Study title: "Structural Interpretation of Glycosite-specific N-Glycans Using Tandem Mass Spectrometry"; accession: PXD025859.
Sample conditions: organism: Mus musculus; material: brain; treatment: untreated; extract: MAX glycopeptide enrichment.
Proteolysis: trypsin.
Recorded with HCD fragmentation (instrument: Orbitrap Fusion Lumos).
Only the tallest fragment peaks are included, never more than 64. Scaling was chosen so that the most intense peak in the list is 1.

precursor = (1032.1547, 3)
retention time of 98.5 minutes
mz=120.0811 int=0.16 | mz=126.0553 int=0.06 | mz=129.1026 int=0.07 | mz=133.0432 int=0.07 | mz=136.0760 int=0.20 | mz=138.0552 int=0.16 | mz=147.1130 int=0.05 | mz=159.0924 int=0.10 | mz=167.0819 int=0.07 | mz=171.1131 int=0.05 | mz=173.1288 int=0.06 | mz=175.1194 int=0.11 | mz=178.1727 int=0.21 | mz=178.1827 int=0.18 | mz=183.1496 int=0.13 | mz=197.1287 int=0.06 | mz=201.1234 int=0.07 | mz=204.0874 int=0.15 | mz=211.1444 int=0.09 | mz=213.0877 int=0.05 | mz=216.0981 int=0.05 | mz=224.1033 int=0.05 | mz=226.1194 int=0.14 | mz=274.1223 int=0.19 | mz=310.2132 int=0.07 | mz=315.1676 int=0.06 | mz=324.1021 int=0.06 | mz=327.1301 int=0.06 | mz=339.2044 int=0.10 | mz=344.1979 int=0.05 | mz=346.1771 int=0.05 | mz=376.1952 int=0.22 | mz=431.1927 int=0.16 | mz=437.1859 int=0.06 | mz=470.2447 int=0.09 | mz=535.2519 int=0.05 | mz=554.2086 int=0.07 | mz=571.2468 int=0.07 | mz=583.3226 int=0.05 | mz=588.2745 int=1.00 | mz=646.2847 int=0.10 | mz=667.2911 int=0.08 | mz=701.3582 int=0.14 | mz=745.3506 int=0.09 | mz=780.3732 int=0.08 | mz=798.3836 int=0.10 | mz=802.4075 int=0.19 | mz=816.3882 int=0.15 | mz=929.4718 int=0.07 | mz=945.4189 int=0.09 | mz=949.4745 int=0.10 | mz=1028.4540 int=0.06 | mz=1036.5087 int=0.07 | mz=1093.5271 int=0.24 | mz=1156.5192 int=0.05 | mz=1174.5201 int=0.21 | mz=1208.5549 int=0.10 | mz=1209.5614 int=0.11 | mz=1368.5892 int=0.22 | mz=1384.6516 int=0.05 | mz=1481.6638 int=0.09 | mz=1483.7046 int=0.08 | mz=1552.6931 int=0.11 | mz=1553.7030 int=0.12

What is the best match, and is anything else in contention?
LC[Carbamidomethyl]YFTLPFGESQVAIC[Carbamidomethyl]DGSFTIPDNSR
Estimated confidence: 0.99
Also possible: none in contention

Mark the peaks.
120.0811 -> immonium F; 133.0432 -> immonium C(cam); 136.0760 -> immonium Y; 171.1131 -> int VA; 175.1194 -> y1; 183.1496 -> int LP-CO; 211.1444 -> int LP; 213.0877 -> int PD; 216.0981 -> int SQ; 274.1223 -> b2; 315.1676 -> int SQV; 324.1021 -> int C[Carbamidomethyl]Y; 327.1301 -> int PDN; 376.1952 -> y3; 431.1927 -> int PFGE; 437.1859 -> b3; 571.2468 -> y5-NH3; 588.2745 -> y5; 646.2847 -> int PFGESQ; 667.2911 -> b5-H2O; 701.3582 -> y6; 780.3732 -> b6-H2O; 798.3836 -> b6; 802.4075 -> y7; 949.4745 -> y8; 1036.5087 -> y9; 1093.5271 -> y10; 1208.5549 -> y11; 1209.5614 -> y11 13C; 1368.5892 -> y12; 1481.6638 -> y13; 1552.6931 -> y14; 1553.7030 -> y14 13C

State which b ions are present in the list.
b2, b3 and b6.

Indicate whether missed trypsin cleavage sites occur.
No missed cleavages.

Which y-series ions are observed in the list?
y1, y3, y5, y6, y7, y8, y9, y10, y11, y12, y13 and y14.